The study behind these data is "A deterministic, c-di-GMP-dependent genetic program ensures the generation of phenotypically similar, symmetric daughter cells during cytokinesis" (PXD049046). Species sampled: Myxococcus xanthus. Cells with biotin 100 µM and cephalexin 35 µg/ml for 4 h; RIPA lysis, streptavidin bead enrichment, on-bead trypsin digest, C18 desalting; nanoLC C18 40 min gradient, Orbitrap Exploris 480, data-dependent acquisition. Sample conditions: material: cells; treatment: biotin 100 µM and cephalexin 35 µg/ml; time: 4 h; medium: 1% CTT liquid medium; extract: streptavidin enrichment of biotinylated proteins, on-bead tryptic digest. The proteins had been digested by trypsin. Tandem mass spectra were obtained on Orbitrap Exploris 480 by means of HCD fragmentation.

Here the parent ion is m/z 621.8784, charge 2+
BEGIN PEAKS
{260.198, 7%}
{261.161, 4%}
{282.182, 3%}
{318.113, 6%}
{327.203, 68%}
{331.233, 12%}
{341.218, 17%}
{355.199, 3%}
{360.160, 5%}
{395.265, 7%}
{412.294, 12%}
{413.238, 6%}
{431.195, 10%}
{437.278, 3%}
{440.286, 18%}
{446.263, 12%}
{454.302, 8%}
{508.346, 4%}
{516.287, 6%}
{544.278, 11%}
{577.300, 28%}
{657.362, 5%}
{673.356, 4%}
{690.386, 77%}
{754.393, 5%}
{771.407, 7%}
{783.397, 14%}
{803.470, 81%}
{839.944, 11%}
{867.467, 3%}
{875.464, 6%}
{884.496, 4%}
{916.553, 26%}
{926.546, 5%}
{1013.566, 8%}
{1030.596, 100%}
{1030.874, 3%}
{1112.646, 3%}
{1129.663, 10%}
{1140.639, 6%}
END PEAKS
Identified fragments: 260.198 y(2) +IK, 331.233 y(3) +A, 446.263 y(4) +D, 577.300 y(5) +M, 690.386 y(6) +L, 803.470 y(7) +I, 916.553 y(8) +L, 1030.596 y(9) +N, 1129.663 y(10) +V, 327.203 b(3) +LVN, 440.286 b(4) +L, 673.356 y(6)-NH3, 1013.566 y(9)-NH3, 1112.646 y(10)-NH3, 412.294 a(4), 318.113 internal MDA, 341.218 internal NLI, 360.160 internal LMD, 431.195 internal LMDA, 454.302 internal NLIL
Putative peptide: LVNLILMDAIK
Assignment confidence: 0.99
Competing matches: n/a
Modified residues: none; Elemental formula: C57H103N13O15S; Precursor error: +0.4 ppm; Bonds covered: 9 of 10; Taxon: Myxococcus xanthus; Measured neutral mass: 1241.742 Da